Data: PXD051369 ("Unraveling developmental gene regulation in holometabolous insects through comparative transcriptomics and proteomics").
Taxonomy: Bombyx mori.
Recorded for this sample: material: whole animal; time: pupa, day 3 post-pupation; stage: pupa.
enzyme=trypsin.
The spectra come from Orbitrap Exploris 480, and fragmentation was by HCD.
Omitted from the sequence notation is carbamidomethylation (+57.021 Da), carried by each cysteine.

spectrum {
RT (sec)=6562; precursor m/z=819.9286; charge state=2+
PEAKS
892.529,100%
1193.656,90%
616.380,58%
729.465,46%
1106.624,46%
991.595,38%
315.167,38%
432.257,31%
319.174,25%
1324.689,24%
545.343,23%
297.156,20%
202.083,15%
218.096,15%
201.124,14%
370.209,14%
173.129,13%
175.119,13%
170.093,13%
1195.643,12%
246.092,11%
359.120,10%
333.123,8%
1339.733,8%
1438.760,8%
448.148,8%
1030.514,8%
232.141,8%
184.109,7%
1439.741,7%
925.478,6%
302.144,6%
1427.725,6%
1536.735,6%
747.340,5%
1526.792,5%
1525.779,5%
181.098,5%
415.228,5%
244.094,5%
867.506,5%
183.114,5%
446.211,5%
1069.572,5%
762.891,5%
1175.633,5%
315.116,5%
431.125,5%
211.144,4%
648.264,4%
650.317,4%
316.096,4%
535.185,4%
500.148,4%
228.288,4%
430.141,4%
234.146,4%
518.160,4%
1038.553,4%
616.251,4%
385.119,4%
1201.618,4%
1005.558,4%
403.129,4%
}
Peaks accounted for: 173.129 a2+, 175.119 y1+, 183.114 b2-H2O+, 201.124 b2+, 202.083 internal SN, 218.096 internal NM-CO, 232.141 y2+, 246.092 internal NM, 297.156 b3-H2O+, 302.144 y3-NH3+, 315.116 internal SNM-H2O, 315.167 b3+, 319.174 y3+, 333.123 internal SNM, 415.228 y4-NH3+, 432.257 y4+, 446.211 b4+, 448.148 internal NMSD, 545.343 y5+, 616.380 y6+, 648.264 b6+, 729.465 y7+, 747.340 b7+, 892.529 y8+, 991.595 y9+, 1106.624 y10+, 1193.656 y11+, 1324.689 y12+, 1525.779 y14+, 1526.792 y14+ 13C
Best candidate: LSNMSDVYIAIISGR
Estimated confidence: near certain, 99%
Other candidates: n/a
Modified residues: none
Formula: C71H119N19O23S
Calculated mass: 1637.8447 Da
Precursor mass error: -1.2 ppm
Share of listed intensity explained: 78%
Bond coverage: 14 of 14
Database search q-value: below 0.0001
Neutral mass: 1637.843 Da